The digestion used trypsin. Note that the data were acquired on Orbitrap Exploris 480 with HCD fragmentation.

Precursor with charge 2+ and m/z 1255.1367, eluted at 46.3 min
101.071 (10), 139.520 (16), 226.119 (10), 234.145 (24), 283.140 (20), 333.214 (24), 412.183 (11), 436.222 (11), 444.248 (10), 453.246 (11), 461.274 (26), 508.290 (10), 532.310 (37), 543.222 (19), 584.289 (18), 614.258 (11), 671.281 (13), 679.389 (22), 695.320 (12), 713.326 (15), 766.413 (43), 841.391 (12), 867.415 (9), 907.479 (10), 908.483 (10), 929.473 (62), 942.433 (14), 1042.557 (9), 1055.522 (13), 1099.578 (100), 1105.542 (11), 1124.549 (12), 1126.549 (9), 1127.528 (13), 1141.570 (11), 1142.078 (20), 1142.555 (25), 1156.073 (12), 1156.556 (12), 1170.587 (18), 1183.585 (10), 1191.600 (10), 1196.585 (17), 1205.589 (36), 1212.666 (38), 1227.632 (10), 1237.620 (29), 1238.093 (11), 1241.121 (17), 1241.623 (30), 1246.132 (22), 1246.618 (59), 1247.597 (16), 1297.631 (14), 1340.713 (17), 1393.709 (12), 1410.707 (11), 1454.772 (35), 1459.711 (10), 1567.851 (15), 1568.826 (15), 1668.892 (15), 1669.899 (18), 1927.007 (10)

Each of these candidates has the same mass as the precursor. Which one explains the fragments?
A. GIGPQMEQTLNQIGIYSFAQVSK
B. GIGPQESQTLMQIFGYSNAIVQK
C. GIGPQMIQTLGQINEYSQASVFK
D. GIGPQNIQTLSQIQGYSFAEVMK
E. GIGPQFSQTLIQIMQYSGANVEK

Answer A: GIGPQMEQTLNQIGIYSFAQVSK.

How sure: 90%
Peaks accounted for:
* 101.071 = imm. Q
* 226.119 = internal PQ
* 234.145 = y2
* 283.140 = internal GPQ
* 333.214 = y3
* 436.222 = b5-NH3
* 444.248 = y4-NH3
* 453.246 = b5
* 461.274 = y4
* 532.310 = y5
* 584.289 = b6
* 614.258 = internal PQMEQ
* 679.389 = y6
* 695.320 = b7-H2O
* 713.326 = b7
* 766.413 = y7
* 841.391 = b8
* 929.473 = y8
* 942.433 = b9
* 1042.557 = y9
* 1055.522 = b10
* 1099.578 = y10
* 1141.570 = y20 2+
* 1142.078 = y20 2+ iso1
* 1212.666 = y11
* 1246.132 = precursor-H2O 2+
* 1246.618 = precursor-NH3 2+
* 1297.631 = b12
* 1340.713 = y12
* 1410.707 = b13
* 1454.772 = y13
* 1567.851 = y14
* 1668.892 = y15
* 1669.899 = y15 iso1